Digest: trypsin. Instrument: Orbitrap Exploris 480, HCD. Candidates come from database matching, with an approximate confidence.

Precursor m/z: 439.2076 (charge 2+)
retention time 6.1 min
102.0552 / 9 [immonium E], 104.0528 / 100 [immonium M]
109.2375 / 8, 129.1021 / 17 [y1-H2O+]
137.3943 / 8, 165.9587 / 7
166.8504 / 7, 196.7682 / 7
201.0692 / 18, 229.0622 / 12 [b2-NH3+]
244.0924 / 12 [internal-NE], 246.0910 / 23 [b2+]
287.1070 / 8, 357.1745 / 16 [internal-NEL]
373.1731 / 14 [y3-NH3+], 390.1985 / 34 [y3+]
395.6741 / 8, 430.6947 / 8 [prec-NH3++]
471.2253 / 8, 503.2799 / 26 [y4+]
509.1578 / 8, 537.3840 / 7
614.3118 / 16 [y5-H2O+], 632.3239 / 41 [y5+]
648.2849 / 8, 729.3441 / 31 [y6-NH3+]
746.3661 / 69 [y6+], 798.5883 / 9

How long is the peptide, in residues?
Residues: 7.

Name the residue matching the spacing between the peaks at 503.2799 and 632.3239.
Subtraction gives 129.0440, which matches the residue mass of glutamate (E) (129.0426).

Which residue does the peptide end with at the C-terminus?
K, lysine.

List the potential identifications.
MNELNEK
How sure: 98%

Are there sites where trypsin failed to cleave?
No.

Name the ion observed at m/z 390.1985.
m/z 390.1985 is due to y3+, that is, the last 3 residues (NEK), charge 1+.

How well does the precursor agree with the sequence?
Compared with the calculated m/z (439.2078), the error amounts to -0.5 ppm.

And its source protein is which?
MarR family transcriptional regulator (CPZ25_019550, A0A4P9CCP0), residues 1 to 7.